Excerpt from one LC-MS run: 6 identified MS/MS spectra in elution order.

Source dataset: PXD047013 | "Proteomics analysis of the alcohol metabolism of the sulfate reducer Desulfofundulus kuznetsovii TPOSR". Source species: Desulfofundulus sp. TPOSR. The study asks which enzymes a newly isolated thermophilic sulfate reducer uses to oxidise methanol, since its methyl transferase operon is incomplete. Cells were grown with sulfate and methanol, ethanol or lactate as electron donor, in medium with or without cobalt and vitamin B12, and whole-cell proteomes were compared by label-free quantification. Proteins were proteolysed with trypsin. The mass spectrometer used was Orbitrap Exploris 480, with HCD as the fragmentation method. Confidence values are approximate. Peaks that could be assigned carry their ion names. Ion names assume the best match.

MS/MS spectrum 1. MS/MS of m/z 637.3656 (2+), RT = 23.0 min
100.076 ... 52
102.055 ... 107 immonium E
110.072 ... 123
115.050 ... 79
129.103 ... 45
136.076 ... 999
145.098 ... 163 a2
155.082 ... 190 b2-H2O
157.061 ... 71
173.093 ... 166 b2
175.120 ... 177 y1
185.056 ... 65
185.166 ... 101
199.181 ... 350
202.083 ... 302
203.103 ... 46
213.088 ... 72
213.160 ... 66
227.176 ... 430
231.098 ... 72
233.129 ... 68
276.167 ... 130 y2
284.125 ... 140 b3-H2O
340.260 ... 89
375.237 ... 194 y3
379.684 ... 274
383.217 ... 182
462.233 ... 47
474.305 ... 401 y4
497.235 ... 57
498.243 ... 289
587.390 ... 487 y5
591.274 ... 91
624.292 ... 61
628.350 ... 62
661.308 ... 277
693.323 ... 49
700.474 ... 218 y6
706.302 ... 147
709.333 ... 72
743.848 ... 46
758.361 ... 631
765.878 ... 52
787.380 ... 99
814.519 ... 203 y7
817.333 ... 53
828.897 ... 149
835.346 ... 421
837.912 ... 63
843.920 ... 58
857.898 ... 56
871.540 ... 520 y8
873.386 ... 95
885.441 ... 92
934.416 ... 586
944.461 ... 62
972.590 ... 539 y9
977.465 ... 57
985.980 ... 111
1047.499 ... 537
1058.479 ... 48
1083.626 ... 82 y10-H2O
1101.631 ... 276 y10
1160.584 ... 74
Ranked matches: {"ATETGNLIVVTR": "90%"}
Looks chimeric with: SNLGLTHHMFGRDHAGVGTYYDPYDAHR, charge 5, m/z 638.30; its peaks: b2 (202.083), y3 (383.217), y4 (498.243), y5 (661.308), y6 (758.361), y7 (873.386)

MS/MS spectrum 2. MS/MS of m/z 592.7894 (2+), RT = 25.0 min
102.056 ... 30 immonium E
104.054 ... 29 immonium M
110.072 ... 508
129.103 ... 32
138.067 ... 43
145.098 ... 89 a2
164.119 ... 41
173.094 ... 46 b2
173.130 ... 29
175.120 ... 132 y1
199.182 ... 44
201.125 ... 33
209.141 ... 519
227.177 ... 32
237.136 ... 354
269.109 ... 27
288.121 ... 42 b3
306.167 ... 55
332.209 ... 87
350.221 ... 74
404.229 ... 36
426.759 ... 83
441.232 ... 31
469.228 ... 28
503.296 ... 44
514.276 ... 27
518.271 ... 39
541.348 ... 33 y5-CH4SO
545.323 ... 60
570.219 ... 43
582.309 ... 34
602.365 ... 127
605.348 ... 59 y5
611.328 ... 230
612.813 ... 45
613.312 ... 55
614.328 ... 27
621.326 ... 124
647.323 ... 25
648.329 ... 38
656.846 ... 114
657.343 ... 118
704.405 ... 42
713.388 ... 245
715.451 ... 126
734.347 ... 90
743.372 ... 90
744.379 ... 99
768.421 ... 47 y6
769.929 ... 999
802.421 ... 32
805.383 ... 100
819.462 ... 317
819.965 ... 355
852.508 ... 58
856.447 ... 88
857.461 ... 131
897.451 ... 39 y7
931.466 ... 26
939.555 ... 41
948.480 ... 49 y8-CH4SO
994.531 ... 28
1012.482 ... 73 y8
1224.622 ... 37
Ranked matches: {"TADEYGM[+15.9949]LLR": "90%"}
Looks chimeric with: SLMHLVVAGTR, charge 2, m/z 592.34; its peaks: b2 (201.125), y4 (404.229), b4 (469.228), y5 (503.296), b5 (582.309), y6 (602.365), y7 (715.451), y8 (852.508)

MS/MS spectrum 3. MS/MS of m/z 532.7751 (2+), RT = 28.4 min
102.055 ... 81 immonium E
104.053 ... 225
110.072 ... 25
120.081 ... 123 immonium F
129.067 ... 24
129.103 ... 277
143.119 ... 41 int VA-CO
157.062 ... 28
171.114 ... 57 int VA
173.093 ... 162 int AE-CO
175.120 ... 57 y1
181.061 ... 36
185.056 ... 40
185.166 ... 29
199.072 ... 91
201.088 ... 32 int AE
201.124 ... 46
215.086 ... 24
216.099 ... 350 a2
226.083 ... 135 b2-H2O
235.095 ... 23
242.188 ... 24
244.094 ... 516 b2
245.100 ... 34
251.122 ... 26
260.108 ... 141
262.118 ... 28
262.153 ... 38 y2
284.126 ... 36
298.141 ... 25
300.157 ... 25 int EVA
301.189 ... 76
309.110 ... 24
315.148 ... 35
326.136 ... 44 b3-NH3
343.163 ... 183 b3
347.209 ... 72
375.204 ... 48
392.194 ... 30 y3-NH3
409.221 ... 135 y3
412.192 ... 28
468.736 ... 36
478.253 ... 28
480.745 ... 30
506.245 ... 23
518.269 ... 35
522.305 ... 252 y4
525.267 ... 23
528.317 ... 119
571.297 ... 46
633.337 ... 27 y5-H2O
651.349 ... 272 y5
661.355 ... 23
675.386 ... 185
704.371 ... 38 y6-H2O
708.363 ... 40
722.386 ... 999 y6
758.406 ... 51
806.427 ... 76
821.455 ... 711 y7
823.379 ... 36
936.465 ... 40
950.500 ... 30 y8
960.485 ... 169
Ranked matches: {"NEVAEIFSR": "99%"}

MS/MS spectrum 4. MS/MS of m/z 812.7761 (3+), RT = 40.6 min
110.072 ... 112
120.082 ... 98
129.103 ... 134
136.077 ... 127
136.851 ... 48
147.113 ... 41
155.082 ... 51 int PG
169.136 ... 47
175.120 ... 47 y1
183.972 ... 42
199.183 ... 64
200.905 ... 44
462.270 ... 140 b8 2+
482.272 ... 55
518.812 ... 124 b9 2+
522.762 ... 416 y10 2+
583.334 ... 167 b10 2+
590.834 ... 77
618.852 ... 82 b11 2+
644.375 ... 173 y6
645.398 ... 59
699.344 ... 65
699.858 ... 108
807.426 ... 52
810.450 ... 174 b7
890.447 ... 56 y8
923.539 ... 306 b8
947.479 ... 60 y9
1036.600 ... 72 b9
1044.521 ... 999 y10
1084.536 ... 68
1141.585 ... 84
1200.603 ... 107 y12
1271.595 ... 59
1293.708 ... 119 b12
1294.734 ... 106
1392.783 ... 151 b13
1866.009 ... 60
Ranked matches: {"SRQPDLLIIEAGVPGMDGLEVAR": "99%"}

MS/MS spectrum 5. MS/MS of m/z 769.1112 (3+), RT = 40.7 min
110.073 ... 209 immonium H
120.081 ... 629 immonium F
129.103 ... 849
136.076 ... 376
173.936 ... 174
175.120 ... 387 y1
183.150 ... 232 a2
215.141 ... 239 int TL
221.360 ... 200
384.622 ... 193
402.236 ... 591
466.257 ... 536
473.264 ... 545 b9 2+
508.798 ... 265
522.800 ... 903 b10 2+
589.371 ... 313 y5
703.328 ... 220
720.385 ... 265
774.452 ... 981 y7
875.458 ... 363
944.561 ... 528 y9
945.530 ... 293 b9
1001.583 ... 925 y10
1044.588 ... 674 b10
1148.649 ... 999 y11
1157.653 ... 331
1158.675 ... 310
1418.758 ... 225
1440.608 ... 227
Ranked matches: {"LPGLVAHQEVIFGGLGQTLSIR": "90%"}

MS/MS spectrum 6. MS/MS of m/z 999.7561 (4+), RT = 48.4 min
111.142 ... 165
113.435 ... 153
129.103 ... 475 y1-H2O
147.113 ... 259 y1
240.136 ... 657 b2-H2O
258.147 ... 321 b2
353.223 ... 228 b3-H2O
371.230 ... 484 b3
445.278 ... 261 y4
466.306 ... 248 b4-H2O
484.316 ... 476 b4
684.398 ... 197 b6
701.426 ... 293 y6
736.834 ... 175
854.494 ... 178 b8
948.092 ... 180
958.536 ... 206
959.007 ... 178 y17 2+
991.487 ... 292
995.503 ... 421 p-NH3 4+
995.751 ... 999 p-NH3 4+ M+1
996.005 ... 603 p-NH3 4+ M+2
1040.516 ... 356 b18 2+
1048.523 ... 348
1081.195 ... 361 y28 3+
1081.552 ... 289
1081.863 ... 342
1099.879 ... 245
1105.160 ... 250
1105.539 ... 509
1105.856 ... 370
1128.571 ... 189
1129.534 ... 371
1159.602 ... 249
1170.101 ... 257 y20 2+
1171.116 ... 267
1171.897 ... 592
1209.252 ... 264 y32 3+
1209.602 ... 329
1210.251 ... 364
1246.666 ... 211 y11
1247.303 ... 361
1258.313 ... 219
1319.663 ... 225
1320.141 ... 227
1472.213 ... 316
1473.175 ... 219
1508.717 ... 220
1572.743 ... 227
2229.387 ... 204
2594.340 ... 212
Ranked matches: {"EKLIEAAVEADDELMMKYLEGEELSSEEIKQGLQK": "90%"}